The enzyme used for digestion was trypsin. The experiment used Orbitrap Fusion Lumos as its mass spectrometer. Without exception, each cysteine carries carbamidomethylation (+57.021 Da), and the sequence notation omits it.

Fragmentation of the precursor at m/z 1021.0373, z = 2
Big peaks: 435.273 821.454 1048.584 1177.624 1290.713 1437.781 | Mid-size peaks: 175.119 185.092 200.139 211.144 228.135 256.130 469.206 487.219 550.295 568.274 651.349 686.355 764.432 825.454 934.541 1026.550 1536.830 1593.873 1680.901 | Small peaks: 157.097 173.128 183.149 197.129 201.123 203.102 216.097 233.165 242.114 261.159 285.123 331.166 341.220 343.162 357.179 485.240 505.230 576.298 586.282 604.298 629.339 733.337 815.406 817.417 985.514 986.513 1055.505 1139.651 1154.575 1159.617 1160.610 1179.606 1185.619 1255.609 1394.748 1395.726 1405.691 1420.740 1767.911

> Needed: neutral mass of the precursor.
2040.060 Da = 2 × (m/z − 1.00728).

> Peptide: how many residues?
Residue count: 19.

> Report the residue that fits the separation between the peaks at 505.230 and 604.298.
Observed 99.068, residue mass 99.068, matched to valine (V).

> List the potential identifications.
TTASSGVFLENLGITDFIR (99%)

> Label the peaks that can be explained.
175.119: y1 +R; 435.273: y3 +FI; 550.295: y4 +D; 651.349: y5 +T; 764.432: y6 +I; 821.454: y7 +G; 934.541: y8 +L; 1048.584: y9 +N; 1177.624: y10 +E; 1290.713: y11 +L; 1437.781: y12 +F; 1536.830: y13 +V; 1593.873: y14 +G; 1680.901: y15 +S; 1767.911: y16 +S; 203.102: b2 +TT; 505.230: b6; 604.298: b7 +V; 1159.617: y10-H2O; 1160.610: y10-NH3; 1420.740: y12-NH3; 185.092: b2-H2O; 256.130: b3-H2O; 343.162: b4-H2O; 487.219: b6-H2O; 586.282: b7-H2O; 576.298: a7; 157.097: int(GV); 200.139: int(NL-CO); 228.135: int(NL); 233.165: int(FL-CO); 261.159: int(FL); 357.179: int(LEN)

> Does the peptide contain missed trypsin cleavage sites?
Missed sites: 0.